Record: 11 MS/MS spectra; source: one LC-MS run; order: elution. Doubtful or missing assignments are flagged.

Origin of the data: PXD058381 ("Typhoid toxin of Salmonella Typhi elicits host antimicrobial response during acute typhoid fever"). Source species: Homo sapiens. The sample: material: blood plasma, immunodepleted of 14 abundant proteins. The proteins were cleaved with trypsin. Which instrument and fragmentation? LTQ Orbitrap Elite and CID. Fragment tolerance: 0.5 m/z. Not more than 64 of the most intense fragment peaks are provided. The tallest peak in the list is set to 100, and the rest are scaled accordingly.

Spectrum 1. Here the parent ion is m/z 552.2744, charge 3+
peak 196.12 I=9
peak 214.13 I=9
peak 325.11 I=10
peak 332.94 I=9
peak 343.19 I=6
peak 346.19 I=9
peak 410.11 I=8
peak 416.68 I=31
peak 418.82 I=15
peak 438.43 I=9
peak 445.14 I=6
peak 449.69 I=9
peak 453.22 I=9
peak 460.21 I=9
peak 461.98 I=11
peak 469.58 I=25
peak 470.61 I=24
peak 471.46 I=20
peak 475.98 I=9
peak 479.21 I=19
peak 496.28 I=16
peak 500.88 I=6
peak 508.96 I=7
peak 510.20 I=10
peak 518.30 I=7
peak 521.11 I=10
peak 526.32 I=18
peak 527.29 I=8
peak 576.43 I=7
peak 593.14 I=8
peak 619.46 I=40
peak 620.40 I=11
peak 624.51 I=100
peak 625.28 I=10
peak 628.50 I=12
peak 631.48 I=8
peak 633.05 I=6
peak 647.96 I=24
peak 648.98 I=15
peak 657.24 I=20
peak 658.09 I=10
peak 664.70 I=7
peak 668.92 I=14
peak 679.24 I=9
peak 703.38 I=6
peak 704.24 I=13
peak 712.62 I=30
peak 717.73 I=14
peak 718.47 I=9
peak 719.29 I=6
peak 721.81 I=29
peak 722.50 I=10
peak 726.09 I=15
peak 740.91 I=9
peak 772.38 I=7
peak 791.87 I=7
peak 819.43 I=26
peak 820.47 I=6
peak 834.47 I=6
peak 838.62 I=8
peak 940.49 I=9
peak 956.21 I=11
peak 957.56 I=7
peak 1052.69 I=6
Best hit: [+27.9949]-GKEGWIHTVC[+57.0215]INGR
Match probability: 0.85
Also possible: none
What each peak is: 619.46 is y5+, 712.62 is b12++, 721.81 is y12++, 819.43 is y7+, 657.24 is y11++, 479.21 is y8++, 418.82 is b7++, 628.50 is y10++, 620.40 is y5+ M+1, 325.11 is b3-H2O+, 718.47 is y6+, 214.13 is b2+, 438.43 is y11+++, 460.21 is b8-H2O++, 740.91 is b13++, 196.12 is b2-H2O+, 346.19 is y3+, 703.38 is b12-H2O++, 343.19 is b3+, 820.47 is y7+ M+1, 719.29 is y6+ M+1

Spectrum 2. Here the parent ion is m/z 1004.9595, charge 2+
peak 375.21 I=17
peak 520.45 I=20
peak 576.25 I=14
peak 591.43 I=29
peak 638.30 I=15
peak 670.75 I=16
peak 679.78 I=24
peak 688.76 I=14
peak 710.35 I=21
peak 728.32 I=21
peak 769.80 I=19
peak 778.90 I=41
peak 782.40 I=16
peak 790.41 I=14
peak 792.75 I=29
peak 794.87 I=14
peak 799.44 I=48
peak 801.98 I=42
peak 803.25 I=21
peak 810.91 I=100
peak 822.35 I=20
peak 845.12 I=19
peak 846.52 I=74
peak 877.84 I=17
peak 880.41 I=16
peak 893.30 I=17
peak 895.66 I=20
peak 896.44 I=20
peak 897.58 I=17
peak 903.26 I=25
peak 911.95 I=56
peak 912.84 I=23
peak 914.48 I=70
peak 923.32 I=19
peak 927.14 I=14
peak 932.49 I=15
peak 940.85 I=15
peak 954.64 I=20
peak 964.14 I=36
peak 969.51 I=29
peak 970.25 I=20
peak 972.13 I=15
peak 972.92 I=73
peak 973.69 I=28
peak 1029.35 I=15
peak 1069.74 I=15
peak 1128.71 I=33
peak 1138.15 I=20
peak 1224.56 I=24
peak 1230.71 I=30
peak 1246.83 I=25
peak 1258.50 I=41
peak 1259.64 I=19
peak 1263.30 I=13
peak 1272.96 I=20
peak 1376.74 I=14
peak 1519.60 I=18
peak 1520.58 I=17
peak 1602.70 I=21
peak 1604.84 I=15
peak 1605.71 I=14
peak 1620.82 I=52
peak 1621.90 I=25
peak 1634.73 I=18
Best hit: SVMAPFTM[+15.9949]TIDAHTN[+0.9840]GNGK
Match probability: 0.95
Also possible: none
What each peak is: 810.91 is y15++, 846.52 is y16++ or b16++, 914.48 is y9+, 911.95 is y17++, 1620.82 is y15+, 799.44 is y8+, 801.98 is y15-H2O++, 1128.71 is y11+, 591.43 is y6+, 1621.90 is y15+ M+1, 728.32 is y7+, 710.35 is y7-H2O+, 896.44 is y9-H2O+, 1634.73 is b15+, 375.21 is y4+, 782.40 is y8-NH3+, 638.30 is y12++, 1376.74 is y13+

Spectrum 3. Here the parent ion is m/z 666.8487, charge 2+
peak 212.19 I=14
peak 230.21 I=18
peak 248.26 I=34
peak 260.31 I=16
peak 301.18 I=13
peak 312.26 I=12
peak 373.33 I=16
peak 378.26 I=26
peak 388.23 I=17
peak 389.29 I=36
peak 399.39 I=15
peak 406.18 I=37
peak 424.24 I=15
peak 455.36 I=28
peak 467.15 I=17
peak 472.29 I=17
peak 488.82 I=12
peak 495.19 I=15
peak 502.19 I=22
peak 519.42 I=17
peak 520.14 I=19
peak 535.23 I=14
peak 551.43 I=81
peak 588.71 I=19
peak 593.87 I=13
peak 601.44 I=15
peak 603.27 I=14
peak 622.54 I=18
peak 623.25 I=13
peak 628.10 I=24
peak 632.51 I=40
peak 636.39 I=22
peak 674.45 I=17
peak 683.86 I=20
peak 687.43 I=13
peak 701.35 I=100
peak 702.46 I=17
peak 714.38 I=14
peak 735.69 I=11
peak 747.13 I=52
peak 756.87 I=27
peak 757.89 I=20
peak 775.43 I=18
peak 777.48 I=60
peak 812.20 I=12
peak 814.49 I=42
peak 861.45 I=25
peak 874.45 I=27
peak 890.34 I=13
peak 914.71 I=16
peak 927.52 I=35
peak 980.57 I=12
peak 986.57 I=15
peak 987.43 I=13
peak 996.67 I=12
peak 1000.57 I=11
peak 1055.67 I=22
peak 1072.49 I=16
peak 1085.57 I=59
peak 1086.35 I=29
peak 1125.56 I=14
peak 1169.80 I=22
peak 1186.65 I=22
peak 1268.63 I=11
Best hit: [+27.9949]-TWRNDLISATK
Match probability: 0.90
Also possible: none
What each peak is: 701.35 is b5+, 1085.57 is b9+, 747.13 is y7+, 814.49 is b6+, 632.51 is y6+, 406.18 is y4+, 389.29 is y4-NH3+, 927.52 is b7+, 248.26 is y2+, 861.45 is y8+, 1186.65 is b10+, 230.21 is y2-H2O+, 388.23 is y4-H2O+, 472.29 is b3+, 519.42 is y5+, 702.46 is b5+ M+1, 260.31 is y5++, 301.18 is y3-H2O+, 996.67 is b8-H2O+, 1000.57 is y9-NH3+

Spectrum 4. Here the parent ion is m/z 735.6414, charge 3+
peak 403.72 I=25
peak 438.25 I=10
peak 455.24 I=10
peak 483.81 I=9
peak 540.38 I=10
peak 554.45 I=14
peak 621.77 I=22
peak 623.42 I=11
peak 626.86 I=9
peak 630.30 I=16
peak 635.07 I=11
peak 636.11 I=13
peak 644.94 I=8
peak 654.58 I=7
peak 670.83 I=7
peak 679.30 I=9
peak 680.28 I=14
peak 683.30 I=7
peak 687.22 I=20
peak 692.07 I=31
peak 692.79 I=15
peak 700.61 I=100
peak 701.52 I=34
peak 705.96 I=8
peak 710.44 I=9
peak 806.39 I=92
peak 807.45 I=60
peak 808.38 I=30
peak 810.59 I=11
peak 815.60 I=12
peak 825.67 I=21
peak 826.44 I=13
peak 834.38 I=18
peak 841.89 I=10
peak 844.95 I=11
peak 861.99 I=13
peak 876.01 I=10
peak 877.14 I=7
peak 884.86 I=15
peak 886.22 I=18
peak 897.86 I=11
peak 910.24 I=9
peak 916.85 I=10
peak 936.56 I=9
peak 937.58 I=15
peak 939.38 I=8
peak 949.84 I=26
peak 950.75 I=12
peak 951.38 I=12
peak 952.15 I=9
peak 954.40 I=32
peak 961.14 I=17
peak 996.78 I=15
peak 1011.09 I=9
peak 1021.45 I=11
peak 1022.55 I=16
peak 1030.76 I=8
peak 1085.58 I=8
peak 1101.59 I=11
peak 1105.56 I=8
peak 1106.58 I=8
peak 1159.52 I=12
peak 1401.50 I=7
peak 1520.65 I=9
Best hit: MHSMN[+0.9840]GFMYGNQPGLTMC[+57.0215]K
Match probability: 0.40
Also possible: MHSMNGFMYGN[+0.9840]QPGLTMC[+57.0215]K (0.10)
What each peak is (top candidate): 700.61 is y12++ or b12++, 806.39 is y7+ or b7+, 949.84 is b17++, 403.72 is b7++ or y7++, 937.58 is b8+, 884.86 is b16++, 635.07 is y11++, 438.25 is y3+, 1105.56 is y10+

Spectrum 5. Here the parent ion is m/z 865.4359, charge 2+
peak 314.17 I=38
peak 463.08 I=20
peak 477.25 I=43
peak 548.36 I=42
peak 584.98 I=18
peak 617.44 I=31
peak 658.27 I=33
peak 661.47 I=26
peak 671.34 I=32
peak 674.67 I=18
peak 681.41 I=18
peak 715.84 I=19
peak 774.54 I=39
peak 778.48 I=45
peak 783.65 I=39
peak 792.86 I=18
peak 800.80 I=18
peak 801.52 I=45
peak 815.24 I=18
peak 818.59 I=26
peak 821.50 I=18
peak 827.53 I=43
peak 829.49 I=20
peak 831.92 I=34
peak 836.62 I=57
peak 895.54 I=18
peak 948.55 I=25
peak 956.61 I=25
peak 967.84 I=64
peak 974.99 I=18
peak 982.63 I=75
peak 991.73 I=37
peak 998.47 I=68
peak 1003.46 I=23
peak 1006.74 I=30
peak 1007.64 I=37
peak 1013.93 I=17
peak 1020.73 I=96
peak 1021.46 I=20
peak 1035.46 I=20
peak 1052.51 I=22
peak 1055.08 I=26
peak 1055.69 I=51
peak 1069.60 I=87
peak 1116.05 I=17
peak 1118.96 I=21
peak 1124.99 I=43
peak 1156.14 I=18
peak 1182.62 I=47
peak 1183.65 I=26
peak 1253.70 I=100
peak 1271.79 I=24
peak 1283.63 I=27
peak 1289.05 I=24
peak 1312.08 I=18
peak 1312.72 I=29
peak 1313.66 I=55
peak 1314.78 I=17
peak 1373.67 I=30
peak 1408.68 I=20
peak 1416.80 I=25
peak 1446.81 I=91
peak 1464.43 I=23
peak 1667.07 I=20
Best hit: [+27.9949]-ATLYALSHAVNNYHK
Match probability: 0.80
Also possible: none
What each peak is: 1253.70 is y11+, 1446.81 is b13+, 1069.60 is y9+, 982.63 is y8+, 1055.69 is b10+, 1182.62 is y10+, 477.25 is b4+, 548.36 is b5+, 774.54 is y6+, 314.17 is b3+, 1283.63 is b12+, 1183.65 is y10+ M+1, 661.47 is b6+, 1416.80 is y12+, 956.61 is b9+, 1052.51 is y9-NH3+

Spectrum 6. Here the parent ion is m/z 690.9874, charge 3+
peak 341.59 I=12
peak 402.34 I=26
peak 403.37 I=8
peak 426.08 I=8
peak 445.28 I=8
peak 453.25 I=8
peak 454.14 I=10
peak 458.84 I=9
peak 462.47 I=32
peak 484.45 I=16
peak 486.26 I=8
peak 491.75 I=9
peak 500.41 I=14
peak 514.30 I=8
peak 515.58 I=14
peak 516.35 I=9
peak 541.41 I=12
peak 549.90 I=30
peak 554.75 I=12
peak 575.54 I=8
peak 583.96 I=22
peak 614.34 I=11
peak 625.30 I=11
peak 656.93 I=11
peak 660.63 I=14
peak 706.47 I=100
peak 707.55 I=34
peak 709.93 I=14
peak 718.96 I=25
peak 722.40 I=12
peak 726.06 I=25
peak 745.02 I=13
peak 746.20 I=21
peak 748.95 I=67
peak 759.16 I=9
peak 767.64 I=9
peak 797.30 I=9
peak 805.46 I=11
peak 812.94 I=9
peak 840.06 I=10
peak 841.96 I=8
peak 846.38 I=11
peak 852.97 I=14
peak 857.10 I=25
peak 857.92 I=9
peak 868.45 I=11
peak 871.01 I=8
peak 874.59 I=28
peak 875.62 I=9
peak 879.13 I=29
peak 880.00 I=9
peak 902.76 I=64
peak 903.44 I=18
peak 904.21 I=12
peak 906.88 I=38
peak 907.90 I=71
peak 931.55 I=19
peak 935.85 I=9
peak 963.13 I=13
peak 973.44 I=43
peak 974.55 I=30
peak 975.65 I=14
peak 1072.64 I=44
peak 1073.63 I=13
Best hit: DDKHEQDMVN[-17.0265]GIMLSVEK
Match probability: 0.65
Also possible: DDKHEQ[-17.0265]DMVNGIMLSVEK (0.05)
What each peak is (top candidate): 706.47 is y6+, 748.95 is b13++, 1072.64 is y10+, 973.44 is y9+, 707.55 is y6+ M+1, 462.47 is y4+, 974.55 is y9+ M+1, 549.90 is b9++, 857.10 is y15++, 500.41 is b8++, 1073.63 is y10+ M+1, 963.13 is b17++, 625.30 is b5+, 868.45 is b7+, 805.46 is b14++, 575.54 is y5+

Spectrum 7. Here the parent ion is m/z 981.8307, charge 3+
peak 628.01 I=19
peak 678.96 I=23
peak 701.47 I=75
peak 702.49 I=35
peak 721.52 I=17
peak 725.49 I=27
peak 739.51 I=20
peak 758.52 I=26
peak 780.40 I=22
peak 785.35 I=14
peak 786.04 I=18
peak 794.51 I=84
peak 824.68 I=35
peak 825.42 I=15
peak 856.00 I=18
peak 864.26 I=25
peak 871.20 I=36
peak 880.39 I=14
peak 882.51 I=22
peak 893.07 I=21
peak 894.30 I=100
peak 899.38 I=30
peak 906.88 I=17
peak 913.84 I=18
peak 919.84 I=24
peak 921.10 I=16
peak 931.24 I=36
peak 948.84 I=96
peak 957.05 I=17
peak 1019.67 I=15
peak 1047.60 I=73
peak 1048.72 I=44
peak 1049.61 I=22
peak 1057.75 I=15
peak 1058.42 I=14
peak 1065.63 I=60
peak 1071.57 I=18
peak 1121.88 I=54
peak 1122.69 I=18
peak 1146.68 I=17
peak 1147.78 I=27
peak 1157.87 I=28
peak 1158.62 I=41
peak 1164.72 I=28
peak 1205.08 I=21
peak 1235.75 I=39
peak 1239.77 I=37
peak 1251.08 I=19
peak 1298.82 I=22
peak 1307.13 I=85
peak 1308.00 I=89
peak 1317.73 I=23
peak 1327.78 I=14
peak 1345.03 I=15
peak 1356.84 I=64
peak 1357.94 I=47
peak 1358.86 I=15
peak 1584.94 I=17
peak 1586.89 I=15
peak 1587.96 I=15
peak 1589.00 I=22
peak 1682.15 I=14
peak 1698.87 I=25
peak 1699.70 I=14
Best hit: SVLRPSQFGGQ[+0.9840]PC[+57.0215]TAPLVAFQPC[+57.0215]IPSK
Match probability: 0.40
Also possible: SVLRPSQ[+0.9840]FGGQPC[+57.0215]TAPLVAFQPC[+57.0215]IPSK (0.35)
What each peak is (top candidate): 948.84 is b18++, 1307.13 is b24++, 794.51 is b15++, 701.47 is y6+, 1047.60 is y9+, 1356.84 is y12+, 1357.94 is y12+ M+1, 1048.72 is y9+ M+1, 1158.62 is b11+, 702.49 is y6+ M+1, 899.38 is b17++, 678.96 is y12++, 882.51 is y24+++, 1251.08 is b23++, 1146.68 is y10+, 1058.42 is b20++

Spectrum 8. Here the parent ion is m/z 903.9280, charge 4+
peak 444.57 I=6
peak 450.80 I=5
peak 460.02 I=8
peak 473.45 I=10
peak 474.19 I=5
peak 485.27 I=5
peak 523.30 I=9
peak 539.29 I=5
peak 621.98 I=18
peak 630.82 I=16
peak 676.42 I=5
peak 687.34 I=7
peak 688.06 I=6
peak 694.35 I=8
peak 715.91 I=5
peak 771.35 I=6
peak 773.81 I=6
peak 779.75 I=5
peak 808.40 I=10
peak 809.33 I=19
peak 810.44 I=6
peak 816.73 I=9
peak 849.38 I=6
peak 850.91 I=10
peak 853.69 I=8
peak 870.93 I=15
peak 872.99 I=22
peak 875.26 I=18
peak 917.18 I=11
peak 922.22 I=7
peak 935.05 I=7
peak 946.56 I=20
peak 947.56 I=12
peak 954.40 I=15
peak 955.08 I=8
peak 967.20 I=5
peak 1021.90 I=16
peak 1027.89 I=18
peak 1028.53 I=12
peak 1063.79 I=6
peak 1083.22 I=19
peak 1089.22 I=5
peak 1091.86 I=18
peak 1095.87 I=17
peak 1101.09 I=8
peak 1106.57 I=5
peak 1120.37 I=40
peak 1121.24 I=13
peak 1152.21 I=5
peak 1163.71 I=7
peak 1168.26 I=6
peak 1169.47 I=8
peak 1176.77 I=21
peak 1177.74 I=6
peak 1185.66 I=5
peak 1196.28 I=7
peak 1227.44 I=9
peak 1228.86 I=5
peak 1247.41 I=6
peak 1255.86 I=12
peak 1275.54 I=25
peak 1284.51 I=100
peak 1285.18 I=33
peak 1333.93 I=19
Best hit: DTDRFSSHVGGTLGQFYQ[+0.9840]EVLWGSPAASDDGRR
Match probability: 0.75
Also possible: DTDRFSSHVGGTLGQFYQEVLWGSPAASDDGRR with an M+1 precursor (0.10)
What each peak is (top candidate): 1284.51 is y24++, 1120.37 is y20++, 872.99 is y16++, 946.56 is b8+ or b26+++, 1083.22 is y19-H2O++, 809.33 is b7+, 1091.86 is y19++, 1027.89 is y18++, 630.82 is b12++ or y17-H2O+++, 954.40 is y17++, 808.40 is y15++, 523.30 is b9++, 1227.44 is y22++, 853.69 is b16++, 935.05 is b17++, 810.44 is b7+ M+1, 715.91 is b14++, 485.27 is y4-H2O+

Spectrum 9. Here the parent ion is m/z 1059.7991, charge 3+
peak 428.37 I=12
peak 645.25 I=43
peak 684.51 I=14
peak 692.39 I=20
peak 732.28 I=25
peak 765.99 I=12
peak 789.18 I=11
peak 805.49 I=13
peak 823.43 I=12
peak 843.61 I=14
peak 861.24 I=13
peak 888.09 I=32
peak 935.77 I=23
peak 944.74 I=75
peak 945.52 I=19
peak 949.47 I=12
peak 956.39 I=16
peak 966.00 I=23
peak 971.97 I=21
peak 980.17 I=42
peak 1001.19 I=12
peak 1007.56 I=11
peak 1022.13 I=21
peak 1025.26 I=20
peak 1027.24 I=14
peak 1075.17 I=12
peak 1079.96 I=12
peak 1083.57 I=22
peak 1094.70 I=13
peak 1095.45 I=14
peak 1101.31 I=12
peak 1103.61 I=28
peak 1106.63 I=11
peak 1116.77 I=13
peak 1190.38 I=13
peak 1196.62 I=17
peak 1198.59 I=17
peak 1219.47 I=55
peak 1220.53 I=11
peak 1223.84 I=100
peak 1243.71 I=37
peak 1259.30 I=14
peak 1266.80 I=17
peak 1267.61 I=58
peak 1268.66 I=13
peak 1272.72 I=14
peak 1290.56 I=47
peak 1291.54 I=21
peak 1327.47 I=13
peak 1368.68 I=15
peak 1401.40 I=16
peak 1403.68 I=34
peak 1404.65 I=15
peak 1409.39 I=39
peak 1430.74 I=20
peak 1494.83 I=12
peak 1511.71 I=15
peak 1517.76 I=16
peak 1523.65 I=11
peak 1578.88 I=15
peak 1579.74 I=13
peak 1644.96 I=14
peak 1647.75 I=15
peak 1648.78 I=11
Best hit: ADDKVYPGEQYTYMLLATEEQSPGEGDGN
Match probability: 0.99
Also possible: none
What each peak is: 1223.84 is b21++, 944.74 is b16++, 1219.47 is y12+, 1290.56 is y13+, 645.25 is y7+, 980.17 is b17++, 1403.68 is y14+, 888.09 is b15++, 1103.61 is b10+, 732.28 is y8+, 1291.54 is y13+ M+1, 692.39 is b6+, 1404.65 is y14+ M+1, 1647.75 is y16+, 684.51 is b12++, 765.99 is b13++, 1494.83 is b27++, 1220.53 is y12+ M+1, 1648.78 is y16+ M+1

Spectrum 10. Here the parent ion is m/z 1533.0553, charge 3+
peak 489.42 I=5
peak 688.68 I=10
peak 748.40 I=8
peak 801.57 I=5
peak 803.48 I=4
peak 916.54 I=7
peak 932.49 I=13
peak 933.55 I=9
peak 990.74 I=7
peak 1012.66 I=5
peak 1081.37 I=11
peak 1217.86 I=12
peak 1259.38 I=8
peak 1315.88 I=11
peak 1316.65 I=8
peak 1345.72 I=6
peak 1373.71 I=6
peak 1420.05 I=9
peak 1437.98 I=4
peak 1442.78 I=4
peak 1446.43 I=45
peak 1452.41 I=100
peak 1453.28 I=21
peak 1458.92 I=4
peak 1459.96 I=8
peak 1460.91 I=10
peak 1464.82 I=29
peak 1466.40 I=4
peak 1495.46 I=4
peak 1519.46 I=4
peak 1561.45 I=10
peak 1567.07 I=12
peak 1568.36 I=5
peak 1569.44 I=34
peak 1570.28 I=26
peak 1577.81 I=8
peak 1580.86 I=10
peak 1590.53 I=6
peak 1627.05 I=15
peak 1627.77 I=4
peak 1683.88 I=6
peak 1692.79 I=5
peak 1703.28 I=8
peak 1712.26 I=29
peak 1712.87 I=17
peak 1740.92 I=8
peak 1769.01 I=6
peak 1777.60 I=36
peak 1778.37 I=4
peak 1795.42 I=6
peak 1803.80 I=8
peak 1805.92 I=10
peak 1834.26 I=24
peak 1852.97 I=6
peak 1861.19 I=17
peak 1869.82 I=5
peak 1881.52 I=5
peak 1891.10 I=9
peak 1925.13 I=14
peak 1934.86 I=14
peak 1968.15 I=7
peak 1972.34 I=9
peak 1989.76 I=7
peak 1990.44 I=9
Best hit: LEPGKEYLIMGLDGATYDLEGHPQ[+0.9840]YLLDSNSWIEEMPSER
Match probability: 0.70
Also possible: none
What each peak is: 1452.41 is y38+++, 1446.43 is y24-H2O++ or y38-H2O+++, 1777.60 is y31++, 1569.44 is y27++, 1712.26 is y30++, 1464.82 is y12+, 1834.26 is y32++, 1861.19 is b33++, 1627.05 is y28++, 1567.07 is b28++, 1805.92 is y15+, 1891.10 is y33++, 1972.34 is y34++, 1420.05 is y37+++, 1259.38 is y21++, 1703.28 is y30-H2O++ or b31-NH3++, 748.40 is y6+, 1459.96 is b13+, 1683.88 is y29++, 1373.71 is y23++, 1795.42 is b32-H2O++, 1769.01 is y31-H2O++, 1692.79 is y14+, 1442.78 is b13-NH3+, 1495.46 is y39+++

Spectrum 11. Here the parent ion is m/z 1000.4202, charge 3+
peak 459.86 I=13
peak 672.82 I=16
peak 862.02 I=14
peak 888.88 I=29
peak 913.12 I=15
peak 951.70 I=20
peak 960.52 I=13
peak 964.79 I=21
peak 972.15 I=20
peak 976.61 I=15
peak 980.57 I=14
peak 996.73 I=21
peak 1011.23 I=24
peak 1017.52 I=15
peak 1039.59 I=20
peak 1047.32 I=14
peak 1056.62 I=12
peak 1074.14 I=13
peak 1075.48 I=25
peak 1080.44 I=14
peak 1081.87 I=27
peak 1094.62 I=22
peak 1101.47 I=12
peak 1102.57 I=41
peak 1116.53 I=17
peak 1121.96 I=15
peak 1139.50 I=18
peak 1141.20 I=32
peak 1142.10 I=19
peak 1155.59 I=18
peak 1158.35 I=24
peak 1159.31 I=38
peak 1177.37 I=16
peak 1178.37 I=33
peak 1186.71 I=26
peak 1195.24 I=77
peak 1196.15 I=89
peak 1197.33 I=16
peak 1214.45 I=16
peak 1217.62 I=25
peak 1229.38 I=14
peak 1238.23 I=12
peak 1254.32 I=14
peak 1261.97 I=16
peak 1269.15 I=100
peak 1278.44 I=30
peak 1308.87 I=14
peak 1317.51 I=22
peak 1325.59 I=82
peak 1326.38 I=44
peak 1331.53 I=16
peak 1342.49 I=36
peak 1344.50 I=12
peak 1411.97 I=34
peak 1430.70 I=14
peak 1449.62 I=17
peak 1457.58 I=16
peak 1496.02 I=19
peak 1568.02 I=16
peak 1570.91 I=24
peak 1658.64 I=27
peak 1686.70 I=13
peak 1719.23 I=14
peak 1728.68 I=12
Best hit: DTTC[+57.0215]SSC[+57.0215]QAFLAN[+0.9840]LDEFAEDIFLNGC[+57.0215]
Match probability: 0.45
Also possible: none
What each peak is: 1269.15 is b22++, 1325.59 is b23++, 1195.24 is b21++, 1342.49 is b12+, 1081.87 is b19++, 1186.71 is b21-H2O++, 1011.23 is b9+, 1158.35 is b10+, 1457.58 is b13+, 1728.68 is y15+